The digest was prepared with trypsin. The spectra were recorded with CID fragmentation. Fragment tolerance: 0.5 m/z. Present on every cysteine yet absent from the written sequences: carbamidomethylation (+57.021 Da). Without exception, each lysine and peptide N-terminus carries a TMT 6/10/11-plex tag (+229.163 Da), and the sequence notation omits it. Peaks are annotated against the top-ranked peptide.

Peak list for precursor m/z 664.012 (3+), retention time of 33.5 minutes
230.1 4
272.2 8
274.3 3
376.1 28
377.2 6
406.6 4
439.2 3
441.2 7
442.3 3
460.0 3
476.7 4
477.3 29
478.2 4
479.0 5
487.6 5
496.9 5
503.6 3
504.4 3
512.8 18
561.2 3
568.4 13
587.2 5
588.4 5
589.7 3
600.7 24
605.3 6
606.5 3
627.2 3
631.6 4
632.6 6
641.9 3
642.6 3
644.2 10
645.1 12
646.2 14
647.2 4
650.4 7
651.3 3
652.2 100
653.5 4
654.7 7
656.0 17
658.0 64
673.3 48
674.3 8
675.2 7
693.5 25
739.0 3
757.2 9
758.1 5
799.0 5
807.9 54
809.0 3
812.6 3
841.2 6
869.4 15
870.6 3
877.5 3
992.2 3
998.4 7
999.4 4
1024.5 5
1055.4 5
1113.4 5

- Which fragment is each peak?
  y1 = 376.1, y1 M+1 = 377.2, y6^2 = 439.2, y2 = 477.3, y2 M+1 = 478.2, y7^2 = 496.9, y8^2 = 561.2, b10^2 = 600.7, y3 = 605.3, y3 M+1 = 606.5, b11-H2O^2 = 656.0, prec-H2O^3 = 658.0, b5 = 673.3, b5 M+1 = 674.3, b12^2 = 693.5, b13^2 = 757.2, b14^2 = 807.9, b7 = 869.4, y6 = 877.5, b8 = 998.4, b8 M+1 = 999.4

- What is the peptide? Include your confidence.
  EDAGAPVEDSQGQTK [99%]